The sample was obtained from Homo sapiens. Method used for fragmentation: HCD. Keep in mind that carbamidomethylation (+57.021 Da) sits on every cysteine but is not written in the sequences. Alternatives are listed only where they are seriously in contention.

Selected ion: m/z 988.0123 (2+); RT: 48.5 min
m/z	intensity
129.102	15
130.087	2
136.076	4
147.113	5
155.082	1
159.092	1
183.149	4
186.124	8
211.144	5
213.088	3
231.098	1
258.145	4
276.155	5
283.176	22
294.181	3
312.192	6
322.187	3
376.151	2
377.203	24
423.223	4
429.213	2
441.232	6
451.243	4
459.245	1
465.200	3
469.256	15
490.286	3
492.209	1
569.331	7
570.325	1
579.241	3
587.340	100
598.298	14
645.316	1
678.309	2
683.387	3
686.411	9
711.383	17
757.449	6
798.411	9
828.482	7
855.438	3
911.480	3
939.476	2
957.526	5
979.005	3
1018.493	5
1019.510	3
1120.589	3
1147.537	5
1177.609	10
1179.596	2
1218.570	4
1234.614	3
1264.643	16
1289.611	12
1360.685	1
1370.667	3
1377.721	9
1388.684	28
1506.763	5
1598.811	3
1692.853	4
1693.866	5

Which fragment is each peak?
129.10 -> y_1-H2O; 130.09 -> y_1-NH3; 136.08 -> imm Y; 147.11 -> y_1; 155.08 -> b_2; 159.09 -> imm W; 183.15 -> int(PI-CO); 186.12 -> int(GK); 211.14 -> int(PI); 213.09 -> int(TE-H2O); 231.10 -> int(TE); 258.15 -> y_2-H2O; 276.16 -> y_2; 283.18 -> b_3; 294.18 -> int(PIT-H2O); 312.19 -> int(PIT); 377.20 -> y_3; 429.21 -> int(WEL); 441.23 -> int(PITE); 451.24 -> b_4-H2O; 469.26 -> b_4; 490.29 -> y_4; 569.33 -> y_5-H2O; 587.34 -> y_5; 598.30 -> b_5; 645.32 -> b_12²⁺; 683.39 -> a_6; 686.41 -> y_6; 711.38 -> b_6; 757.45 -> y_7; 798.41 -> b_7; 828.48 -> y_8; 855.44 -> b_8; 939.48 -> y_17²⁺; 957.53 -> y_9; 979.01 -> precursor-H2O²⁺; 1018.49 -> b_9; 1120.59 -> y_10; 1147.54 -> b_10; 1177.61 -> y_11; 1218.57 -> b_11; 1264.64 -> y_12; 1289.61 -> b_12; 1360.69 -> y_13-NH3; 1370.67 -> b_13-H2O; 1377.72 -> y_13; 1388.68 -> b_13; 1506.76 -> y_14; 1598.81 -> b_15; 1692.85 -> y_15; 1693.87 -> y_15 iso1

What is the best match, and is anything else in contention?
PGKWELSGYEAAVPITEK
Est. probability: 0.99